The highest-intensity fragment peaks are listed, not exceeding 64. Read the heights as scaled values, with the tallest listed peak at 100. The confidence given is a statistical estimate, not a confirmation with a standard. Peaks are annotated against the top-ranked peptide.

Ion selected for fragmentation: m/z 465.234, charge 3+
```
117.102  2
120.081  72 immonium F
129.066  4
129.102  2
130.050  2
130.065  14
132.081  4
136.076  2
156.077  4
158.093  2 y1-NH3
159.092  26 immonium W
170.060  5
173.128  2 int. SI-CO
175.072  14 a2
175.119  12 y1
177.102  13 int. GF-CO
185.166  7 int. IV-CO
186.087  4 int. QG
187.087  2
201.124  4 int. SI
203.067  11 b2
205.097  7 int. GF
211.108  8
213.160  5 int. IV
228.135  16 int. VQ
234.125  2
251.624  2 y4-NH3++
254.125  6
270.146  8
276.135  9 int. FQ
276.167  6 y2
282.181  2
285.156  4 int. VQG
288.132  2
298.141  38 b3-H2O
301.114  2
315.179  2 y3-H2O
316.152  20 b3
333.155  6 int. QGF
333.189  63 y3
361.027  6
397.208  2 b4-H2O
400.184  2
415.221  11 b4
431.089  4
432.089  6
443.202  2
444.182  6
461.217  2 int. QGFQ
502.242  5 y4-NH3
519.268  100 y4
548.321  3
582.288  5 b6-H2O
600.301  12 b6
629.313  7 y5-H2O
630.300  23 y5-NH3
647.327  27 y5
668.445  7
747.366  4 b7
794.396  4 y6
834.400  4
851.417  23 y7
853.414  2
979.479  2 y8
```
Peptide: DSIVQGFQWGTR
Assignment confidence: 99%
Alternative assignments: nothing close
Chemical formula: C62H92N18O19
Theoretical neutral mass: 1392.6786 Da
Backbone bonds with an ion: 10 of 11
From protein: 116 kDa U5 small nuclear ribonucleoprotein component (EFTUD2, Q15029)
Measured neutral mass: 1392.680 Da
Order not fixed by the main ion series: D1-S2

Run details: The sample is from Homo sapiens. Peptides were produced with trypsin as the protease. Fragmentation | HCD.